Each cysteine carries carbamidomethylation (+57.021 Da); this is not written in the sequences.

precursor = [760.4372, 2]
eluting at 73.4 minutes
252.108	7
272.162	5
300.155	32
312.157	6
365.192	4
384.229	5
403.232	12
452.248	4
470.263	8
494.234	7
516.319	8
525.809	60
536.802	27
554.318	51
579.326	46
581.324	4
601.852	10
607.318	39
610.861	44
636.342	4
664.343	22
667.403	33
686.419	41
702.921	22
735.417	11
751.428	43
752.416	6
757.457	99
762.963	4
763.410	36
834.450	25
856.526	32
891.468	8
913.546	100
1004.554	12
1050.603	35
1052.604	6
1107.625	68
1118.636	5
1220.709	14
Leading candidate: DALLGHGVAGILLDR, 0.99
Monoisotopic mass: 1518.8518 Da | Share of listed intensity explained: 93% | Bond coverage: 12 of 14 | Residues the ladder does not order: L13-R15
Marked peaks:
252.108 → internal GHG
272.162 → a3
300.155 → b3
365.192 → internal LGHG
403.232 → y3
452.248 → b5-18
470.263 → b5
516.319 → y4
525.809 → y10^2+
554.318 → y11^2+
579.326 → a6
601.852 → y12-18^2+
607.318 → b6
610.861 → y12^2+
664.343 → b7
667.403 → y13^2+
686.419 → y6
702.921 → y14^2+
735.417 → a8
751.428 → prec-18^2+
757.457 → y7
763.410 → b8
834.450 → b9
856.526 → y8
891.468 → b10
913.546 → y9
1004.554 → b11
1050.603 → y10
1107.625 → y11
1220.709 → y12

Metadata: Sample source (organism): Adineta vaga. Sample details: material: whole animal soluble protein extract. Cleaved with trypsin. Data were collected on timsTOF Pro.